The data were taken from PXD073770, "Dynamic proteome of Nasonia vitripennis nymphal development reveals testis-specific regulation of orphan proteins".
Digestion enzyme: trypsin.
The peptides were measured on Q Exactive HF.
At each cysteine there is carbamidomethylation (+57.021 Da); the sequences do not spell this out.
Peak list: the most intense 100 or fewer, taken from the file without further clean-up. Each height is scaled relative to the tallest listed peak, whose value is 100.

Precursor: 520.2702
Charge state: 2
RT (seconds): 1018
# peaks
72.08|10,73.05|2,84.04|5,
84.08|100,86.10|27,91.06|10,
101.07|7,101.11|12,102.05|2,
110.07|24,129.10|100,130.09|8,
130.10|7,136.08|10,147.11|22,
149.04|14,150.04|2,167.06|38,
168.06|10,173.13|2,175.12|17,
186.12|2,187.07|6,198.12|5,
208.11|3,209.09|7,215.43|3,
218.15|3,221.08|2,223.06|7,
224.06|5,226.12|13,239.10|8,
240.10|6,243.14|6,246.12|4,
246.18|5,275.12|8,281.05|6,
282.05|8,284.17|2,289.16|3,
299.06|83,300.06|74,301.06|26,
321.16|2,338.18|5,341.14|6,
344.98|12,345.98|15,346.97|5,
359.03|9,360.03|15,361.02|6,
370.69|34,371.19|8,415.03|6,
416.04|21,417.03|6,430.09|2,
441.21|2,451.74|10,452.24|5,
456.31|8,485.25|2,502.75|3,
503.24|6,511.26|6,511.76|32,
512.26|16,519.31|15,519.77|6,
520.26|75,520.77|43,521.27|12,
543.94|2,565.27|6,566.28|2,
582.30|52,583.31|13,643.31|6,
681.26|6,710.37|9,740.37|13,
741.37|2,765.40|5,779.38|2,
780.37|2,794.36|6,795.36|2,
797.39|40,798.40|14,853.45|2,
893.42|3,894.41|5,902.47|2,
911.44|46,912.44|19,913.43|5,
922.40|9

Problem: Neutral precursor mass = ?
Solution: Multiplying (m/z − 1.00728) by 2 gives a neutral mass of 1038.526 Da.

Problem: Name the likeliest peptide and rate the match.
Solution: KNSQPFYR, probability 99%

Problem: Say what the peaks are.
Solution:
Q-NH3 immonium 84.04
K-NH3 immonium 84.08
Q immonium 101.07
a(1) 101.11
Y immonium 136.08
y(1) 175.12
b(2)-NH3 226.12
b(2) 243.14
y(2)-NH3 321.16
y(2) 338.18
b(4)-NH3 441.21
y(3) 485.25
precursor-H2O(2+) 511.26
precursor-NH3(2+) 511.76
precursor-NH3(2+) isotope 512.26
y(4)-NH3 565.27
y(4)-NH3 isotope 566.28
y(4) 582.30
y(4) isotope 583.31
y(5) 710.37
y(6)-H2O 779.38
y(6)-NH3 780.37
y(6) 797.39
y(6) isotope 798.40
y(7)-H2O 893.42
y(7)-NH3 894.41
y(7) 911.44
y(7) isotope 912.44

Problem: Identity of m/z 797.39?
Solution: The ion y(6) accounts for m/z 797.39: the last 6 residues (SQPFYR), charge 1+.